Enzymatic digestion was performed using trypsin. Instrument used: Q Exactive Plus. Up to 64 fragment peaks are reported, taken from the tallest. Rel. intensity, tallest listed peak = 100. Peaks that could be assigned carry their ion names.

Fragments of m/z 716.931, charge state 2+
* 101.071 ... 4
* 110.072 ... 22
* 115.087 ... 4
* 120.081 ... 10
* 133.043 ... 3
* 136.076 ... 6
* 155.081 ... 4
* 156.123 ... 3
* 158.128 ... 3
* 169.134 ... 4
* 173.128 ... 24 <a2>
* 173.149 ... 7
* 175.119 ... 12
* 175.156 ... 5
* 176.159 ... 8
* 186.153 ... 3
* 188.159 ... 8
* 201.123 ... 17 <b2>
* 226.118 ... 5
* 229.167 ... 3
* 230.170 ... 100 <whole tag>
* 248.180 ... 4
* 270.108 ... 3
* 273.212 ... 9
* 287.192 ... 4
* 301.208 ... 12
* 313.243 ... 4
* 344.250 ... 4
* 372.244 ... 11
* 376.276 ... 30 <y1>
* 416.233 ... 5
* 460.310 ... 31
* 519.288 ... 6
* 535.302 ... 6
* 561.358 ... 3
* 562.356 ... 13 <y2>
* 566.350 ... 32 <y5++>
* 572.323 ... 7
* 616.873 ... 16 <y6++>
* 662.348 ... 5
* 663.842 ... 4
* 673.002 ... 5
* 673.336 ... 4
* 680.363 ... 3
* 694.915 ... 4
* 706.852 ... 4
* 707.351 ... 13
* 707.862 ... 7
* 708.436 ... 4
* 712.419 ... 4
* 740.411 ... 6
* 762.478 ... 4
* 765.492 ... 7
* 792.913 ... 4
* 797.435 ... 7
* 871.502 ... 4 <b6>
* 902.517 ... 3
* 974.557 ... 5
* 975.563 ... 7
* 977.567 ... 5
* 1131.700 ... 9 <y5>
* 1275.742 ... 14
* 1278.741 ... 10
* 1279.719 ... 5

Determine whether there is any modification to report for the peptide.
Yes. On the peptide: a TMT 6/10/11-plex tag on K6 and a TMT 6/10/11-plex tag on K8.

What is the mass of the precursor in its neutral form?
It comes to 1431.847 Da, via (m/z − 1.00728) × 2.

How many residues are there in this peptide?
Residues: 8.

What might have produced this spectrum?
SLTPDK[TMT6plex]WK[TMT6plex]
Match confidence: highly likely, 95%
Alternative assignments: none in contention

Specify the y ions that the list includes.
y1, y2, y5 and y6.